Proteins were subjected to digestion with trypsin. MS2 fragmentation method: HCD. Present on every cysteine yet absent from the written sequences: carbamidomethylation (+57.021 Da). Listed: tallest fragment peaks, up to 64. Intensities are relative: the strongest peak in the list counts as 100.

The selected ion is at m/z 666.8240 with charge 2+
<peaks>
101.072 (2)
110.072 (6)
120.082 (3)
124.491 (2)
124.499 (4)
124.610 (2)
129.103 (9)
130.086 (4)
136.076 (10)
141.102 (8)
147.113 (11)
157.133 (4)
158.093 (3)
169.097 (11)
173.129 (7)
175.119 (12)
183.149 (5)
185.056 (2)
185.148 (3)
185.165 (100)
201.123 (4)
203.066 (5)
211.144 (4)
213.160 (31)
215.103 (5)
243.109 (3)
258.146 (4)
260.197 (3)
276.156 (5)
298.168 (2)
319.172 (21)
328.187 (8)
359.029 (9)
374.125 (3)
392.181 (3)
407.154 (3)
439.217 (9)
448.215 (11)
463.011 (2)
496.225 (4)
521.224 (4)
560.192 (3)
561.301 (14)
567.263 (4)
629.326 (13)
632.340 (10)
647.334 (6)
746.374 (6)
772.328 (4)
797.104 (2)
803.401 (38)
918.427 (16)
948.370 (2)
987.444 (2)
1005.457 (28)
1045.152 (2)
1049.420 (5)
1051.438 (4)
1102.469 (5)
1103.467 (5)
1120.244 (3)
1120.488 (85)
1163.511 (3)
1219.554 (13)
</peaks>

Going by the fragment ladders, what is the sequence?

Converting the precursor at m/z 666.8240 (2+) to neutral mass gives 1331.633 Da.

y series, C-terminal residue first, counted from water plus a proton (19.018):
y1 175.119: +156.101 = R
y3 319.172: +144.053 = a gap that may be G + S (this step gives no order)
y4 448.215: +129.043 = E
y5 561.301: +113.086 = L/I
y6 632.340: +71.039 = A
y7 746.374: +114.034 = N
y8 803.401: +57.027 = G
y9 918.427: +115.026 = D
y10 1005.457: +87.030 = S
y11 1120.488: +115.031 = D
y12 1219.554: +99.066 = V
Going from the last y ion to the whole peptide (MH+): 113.09 = L/I

b series read N-terminus first; origin at a proton (1.007):
b2 213.160: +212.153 = a gap that may be L/I + V (this step gives no order)
b3 328.187: +115.027 = D

That gives LVDSDGNALE{144.053}R; these steps do not settle the rest. L is written for L/I.

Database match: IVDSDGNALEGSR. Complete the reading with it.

GS weighs 144.053, for the gap of 144.053.
The whole peptide comes to 1331.632 Da, against 1331.633 measured.

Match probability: 0.99
Peaks accounted for:
- y1-NH3, 158.093
- y1, 175.119
- internal-DS-H2O, 185.056
- a2, 185.165
- internal-DS, 203.066
- b2, 213.160
- internal-VD, 215.103
- internal-GNA, 243.109
- y3, 319.172
- b3, 328.187
- y4, 448.215
- y5, 561.301
- y6, 632.340
- y7, 746.374
- y8, 803.401
- y9, 918.427
- y10-H2O, 987.444
- y10, 1005.457
- y11-H2O, 1102.469
- y11-NH3, 1103.467
- y11, 1120.488
- y12, 1219.554